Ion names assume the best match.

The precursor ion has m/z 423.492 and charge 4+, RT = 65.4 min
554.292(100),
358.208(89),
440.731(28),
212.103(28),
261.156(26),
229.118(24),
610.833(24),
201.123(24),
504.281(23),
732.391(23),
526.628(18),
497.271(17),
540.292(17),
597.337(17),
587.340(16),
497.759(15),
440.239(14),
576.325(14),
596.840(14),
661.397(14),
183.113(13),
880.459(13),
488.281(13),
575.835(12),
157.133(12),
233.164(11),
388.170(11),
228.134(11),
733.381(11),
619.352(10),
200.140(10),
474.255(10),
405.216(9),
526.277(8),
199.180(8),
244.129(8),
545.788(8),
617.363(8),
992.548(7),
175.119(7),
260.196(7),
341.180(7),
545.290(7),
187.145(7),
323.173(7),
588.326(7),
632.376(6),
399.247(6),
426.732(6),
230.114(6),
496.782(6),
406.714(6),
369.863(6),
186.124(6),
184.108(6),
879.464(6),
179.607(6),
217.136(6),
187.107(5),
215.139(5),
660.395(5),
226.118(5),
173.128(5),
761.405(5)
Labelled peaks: y2 at 261.156, y3 at 358.208, y3++ at 179.607, y13+++ at 488.281, y14+++ at 526.628, b2 at 229.118, b8 at 880.459, b8++ at 440.731, b9++ at 497.271, b10++ at 554.292, b10+++ at 369.863, b11++ at 610.833, y2-NH3 at 244.129, y3-NH3 at 341.180, y10-NH3++ at 587.340, b10-H2O++ at 545.290, b10-NH3++ at 545.788, a2 at 201.123, PN-CO internal at 184.108, GK internal at 186.124, IN-CO internal at 200.140, PN internal at 212.103, IN internal at 228.134
Rank 1: LDSGKELHINIIPNK, tentative; or LDSGKELHINLIPNK, tentative
Leucine and isoleucine cannot be told apart here.
Observed mass: 1689.939 Da

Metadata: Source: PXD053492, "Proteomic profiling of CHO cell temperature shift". Sampled organism(s): Cricetulus griseus. Digested with trypsin. Fragmentation: HCD; instrument: Orbitrap Eclipse.